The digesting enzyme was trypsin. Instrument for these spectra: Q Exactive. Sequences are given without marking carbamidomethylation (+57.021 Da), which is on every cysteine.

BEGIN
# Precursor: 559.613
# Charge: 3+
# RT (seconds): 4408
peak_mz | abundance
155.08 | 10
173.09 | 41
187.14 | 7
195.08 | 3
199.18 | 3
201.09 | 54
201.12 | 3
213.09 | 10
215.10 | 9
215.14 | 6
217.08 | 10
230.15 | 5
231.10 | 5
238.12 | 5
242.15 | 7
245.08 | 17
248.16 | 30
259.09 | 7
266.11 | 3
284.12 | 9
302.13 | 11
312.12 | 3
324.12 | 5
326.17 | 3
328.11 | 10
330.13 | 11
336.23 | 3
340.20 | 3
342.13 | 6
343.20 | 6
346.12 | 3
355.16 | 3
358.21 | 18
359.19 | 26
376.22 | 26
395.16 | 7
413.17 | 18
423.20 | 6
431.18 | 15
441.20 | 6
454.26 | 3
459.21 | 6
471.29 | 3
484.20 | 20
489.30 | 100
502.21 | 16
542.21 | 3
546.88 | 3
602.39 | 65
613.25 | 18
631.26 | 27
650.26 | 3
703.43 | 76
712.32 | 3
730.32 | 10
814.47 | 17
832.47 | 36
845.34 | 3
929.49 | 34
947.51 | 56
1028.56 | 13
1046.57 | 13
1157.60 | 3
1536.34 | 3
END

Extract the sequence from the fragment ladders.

At charge 3+, a precursor m/z of 559.613 gives a neutral mass of 1675.817 Da.

The y ions, taken from the C-terminus, build up from water plus a proton (19.018):
y2 248.16: +229.14 = tentatively K + T, order unknown
y3 376.22: +128.06 = Q
y4 489.30: +113.08 = L/I
y5 602.39: +113.09 = L/I
y6 703.43: +101.04 = T
y7 832.47: +129.04 = E
y8 947.51: +115.04 = D
y9 1046.57: +99.06 = V
MH+ exceeds the last y ion by 630.25, corresponding to a gap, left open

Here is the b series, read from the N-terminus and starting from a proton (1.007):
b2 201.09: +200.08 = tentatively A + E, order unknown
b3 330.13: +129.04 = E
b4 431.18: +101.05 = T
b5 502.21: +71.03 = A
b6 631.26: +129.05 = E
b7 730.32: +99.06 = V
b8 845.34: +115.02 = D

Putting the steps together: (200.08 Da)ETAEVDETLLQ(229.14 Da). This is not a full sequence. Mass does not tell L from I, so L stands for either.

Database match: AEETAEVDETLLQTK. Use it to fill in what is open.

- AE: calculated 200.080, observed 200.08
- TK: calculated 229.143, observed 229.14
The whole peptide comes to 1675.815 Da, against 1675.817 measured.

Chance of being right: 0.99
Explained peaks: y2 at 248.16 | y3 at 376.22 | y4 at 489.30 | y5 at 602.39 | y6 at 703.43 | y7 at 832.47 | y8 at 947.51 | y9 at 1046.57 | b2 at 201.09 | b3 at 330.13 | b4 at 431.18 | b5 at 502.21 | b6 at 631.26 | b7 at 730.32 | b8 at 845.34 | y2-H2O at 230.15 | y3-H2O at 358.21 | y3-NH3 at 359.19 | y4-H2O at 471.29 | y7-H2O at 814.47 | y8-H2O at 929.49 | y9-H2O at 1028.56 | y10-H2O at 1157.60 | b3-H2O at 312.12 | b4-H2O at 413.17 | b5-H2O at 484.20 | b6-H2O at 613.25 | b7-H2O at 712.32 | a2 at 173.09 | a3 at 302.13 | int. TL-CO at 187.14 | int. ET-H2O at 213.09 | int. VD at 215.10 | int. TL at 215.14 | int. DE-CO at 217.08 | int. ET at 231.10 | int. LQ at 242.15 | int. DE at 245.08 | int. EE at 259.09 | int. DET-H2O at 328.11 | int. LQT at 343.20 | int. DET at 346.12 | int. DETL at 459.21